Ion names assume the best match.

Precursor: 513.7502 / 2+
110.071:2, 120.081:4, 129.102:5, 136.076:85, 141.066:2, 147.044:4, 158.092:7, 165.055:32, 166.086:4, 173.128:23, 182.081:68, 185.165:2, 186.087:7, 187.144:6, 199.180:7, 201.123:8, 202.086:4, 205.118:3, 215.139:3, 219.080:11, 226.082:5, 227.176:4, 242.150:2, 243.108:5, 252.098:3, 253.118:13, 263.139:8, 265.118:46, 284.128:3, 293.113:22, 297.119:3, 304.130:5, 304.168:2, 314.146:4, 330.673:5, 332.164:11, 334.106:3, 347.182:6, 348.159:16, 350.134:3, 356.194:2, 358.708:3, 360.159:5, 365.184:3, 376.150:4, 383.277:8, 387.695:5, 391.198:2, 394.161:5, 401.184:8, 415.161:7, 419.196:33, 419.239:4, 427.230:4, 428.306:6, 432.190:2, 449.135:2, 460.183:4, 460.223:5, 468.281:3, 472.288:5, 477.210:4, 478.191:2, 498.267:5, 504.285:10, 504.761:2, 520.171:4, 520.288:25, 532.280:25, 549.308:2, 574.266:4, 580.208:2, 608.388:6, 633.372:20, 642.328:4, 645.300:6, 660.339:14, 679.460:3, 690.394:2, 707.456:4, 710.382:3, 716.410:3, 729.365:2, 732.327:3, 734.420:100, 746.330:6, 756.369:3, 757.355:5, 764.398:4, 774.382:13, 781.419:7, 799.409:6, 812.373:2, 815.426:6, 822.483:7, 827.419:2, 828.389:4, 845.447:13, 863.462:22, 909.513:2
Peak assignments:
ion	m/z
y1 +Y	182.081
y2 +A	253.118
b2 +SL	201.123
b3 +M(ox)	348.159
b4 +A	419.196
b5 +L	532.280
b6 +Q	660.339
b7 +N	774.382
y3-NH3	350.134
y4-H2O	477.210
y4-NH3	478.191
b4-H2O	401.184
b5-CH4SO	468.281
b6-H2O	642.328
b7-CH4SO	710.382
b7-H2O	756.369
b7-NH3	757.355
b8-CH4SO	781.419
b8-NH3	828.389
a2	173.128
a4	391.198
a5	504.285
int(QNA)	314.146
int(LM(ox)A)	332.164
int(LQN)	356.194
int(ALQN)	427.230
int(M(ox)ALQ)	460.223
immonium Y	136.076
Peptide call: SLM(ox)ALQNAY, 99%
Modified residues: oxidation on M3; Elemental formula: C44H71N11O15S; Theoretical neutral mass: 1025.4852 Da; Mass error: +0.6 ppm; Intensity explained: 41%; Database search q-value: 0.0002; Protein match: Fatty acid synthase (FASN, P49327); Precursor neutral mass: 1025.486 Da; Order not shown by the fragments: S1-L2
Likely also present: YETLTRPF, 2+, precursor 513.77. Ions: y1 166.086, y2 263.139, b2 293.113, b3 394.161, y3 419.239, y4 520.288, y5 633.372, y6 734.420, b6 764.398, y7 863.462

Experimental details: The sample derives from Homo sapiens. Recorded for this sample: extract: HLA-I bound peptides (immunoprecipitation). Note that the peptides were measured with no protease digestion. Instrument: Orbitrap Fusion Lumos; fragmentation: HCD.